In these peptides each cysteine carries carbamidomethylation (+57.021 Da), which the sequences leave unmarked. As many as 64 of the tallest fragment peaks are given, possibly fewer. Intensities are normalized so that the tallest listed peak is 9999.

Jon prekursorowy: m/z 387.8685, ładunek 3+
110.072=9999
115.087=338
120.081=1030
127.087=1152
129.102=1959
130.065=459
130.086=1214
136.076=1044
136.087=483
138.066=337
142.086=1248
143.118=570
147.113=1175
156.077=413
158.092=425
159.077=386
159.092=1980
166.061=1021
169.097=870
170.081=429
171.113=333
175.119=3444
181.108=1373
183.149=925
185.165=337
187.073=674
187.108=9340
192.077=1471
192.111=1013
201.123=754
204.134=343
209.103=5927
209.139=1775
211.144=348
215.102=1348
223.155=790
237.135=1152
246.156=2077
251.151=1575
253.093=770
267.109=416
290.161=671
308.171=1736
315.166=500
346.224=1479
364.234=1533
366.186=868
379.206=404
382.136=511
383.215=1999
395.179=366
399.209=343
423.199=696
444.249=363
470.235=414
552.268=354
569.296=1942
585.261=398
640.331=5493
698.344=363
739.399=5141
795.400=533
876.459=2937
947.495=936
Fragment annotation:
  175.119 y1
  246.156 y2
  383.215 y3
  192.111 y3(2+)
  569.296 y4
  640.331 y5
  739.399 y6
  876.459 y7
  947.495 y8
  215.102 b2
  423.199 b4
  158.092 y1-NH3
  366.186 y3-NH3
  552.268 y4-NH3
  187.108 a2
  143.118 internal VA-CO
  171.113 internal VA
  181.108 internal AH-CO
  209.103 internal AH
  209.139 internal HV-CO
  237.135 internal HV
  308.171 internal VAH
  379.206 internal AHVA
  110.072 Imm-H
  159.092 Imm-W
Best candidate: DVAHVAWHAR 0.99
Elemental formula: C52H76N18O13
Share of listed intensity explained: 68%
Bond coverage: 8 of 9
Precursor neutral mass: 1160.584 Da

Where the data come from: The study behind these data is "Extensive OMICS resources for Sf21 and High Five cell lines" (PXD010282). The study covers Spodoptera frugiperda and Trichoplusia ni. Sample details: strain: Sf21; material: cells; extract: tryptic peptides, high pH reversed-phase prefractionated; method: MaxQuant Andromeda peak list, HCD FTMS. Proteins were digested with trypsin. Processing: isotope clusters collapsed and converted to charge 1; other peaks left as measured.